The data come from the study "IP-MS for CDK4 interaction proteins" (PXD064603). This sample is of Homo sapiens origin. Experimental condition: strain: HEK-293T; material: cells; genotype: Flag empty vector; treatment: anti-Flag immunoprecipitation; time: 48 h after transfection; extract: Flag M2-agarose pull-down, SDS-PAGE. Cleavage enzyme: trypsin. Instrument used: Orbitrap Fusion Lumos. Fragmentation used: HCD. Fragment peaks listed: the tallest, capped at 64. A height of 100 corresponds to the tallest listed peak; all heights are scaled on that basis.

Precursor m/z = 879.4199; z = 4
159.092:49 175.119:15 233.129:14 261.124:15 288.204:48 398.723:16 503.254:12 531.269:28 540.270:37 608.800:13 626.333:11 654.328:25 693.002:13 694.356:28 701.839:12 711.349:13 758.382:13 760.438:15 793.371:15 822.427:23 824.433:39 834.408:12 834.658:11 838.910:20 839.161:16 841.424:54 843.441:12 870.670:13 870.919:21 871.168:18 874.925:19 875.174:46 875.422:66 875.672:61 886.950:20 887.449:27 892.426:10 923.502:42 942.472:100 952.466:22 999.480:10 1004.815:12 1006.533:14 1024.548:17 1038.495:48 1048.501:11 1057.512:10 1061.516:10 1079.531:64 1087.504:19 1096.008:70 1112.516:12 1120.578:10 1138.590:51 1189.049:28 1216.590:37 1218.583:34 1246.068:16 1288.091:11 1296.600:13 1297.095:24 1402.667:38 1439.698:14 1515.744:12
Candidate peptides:
1. YPIEHGIITNWDD(+57.02)MEKIWHHTFYNELR (prob. 0.80)
Observed mass: 3513.650 Da
Peak identities: 159.092 immonium W; 175.119 y1; 233.129 a2; 261.124 b2; 288.204 y2; 503.254 b4; 531.269 y8-H2O²⁺; 540.270 y8²⁺; 608.800 y9²⁺; 654.328 b11-NH3²⁺; 694.356 y5; 701.839 y10²⁺; 711.349 b12-H2O²⁺; 758.382 y11²⁺; 822.427 y12²⁺; 841.424 y6; 874.925 precursor-H2O⁴⁺; 875.174 precursor-NH3⁴⁺; 875.422 precursor-NH3⁴⁺ isotope; 875.672 precursor-NH3⁴⁺ 2nd isotope; 886.950 y13²⁺; 887.449 y13²⁺ isotope; 923.502 b8; 942.472 y7; 952.466 y14²⁺; 1004.815 y23³⁺; 1006.533 b9-H2O; 1024.548 b9; 1038.495 y15²⁺; 1048.501 b17-NH3²⁺; 1061.516 y8-H2O; 1079.531 y8; 1087.504 y16-NH3²⁺; 1096.008 y16²⁺; 1120.578 b10-H2O; 1138.590 b10; 1189.049 y17²⁺; 1216.590 y9; 1218.583 b19²⁺; 1246.068 y18²⁺; 1288.091 y19-NH3²⁺; 1296.600 y19²⁺; 1297.095 y19²⁺ isotope; 1402.667 y10; 1439.698 b12; 1515.744 y11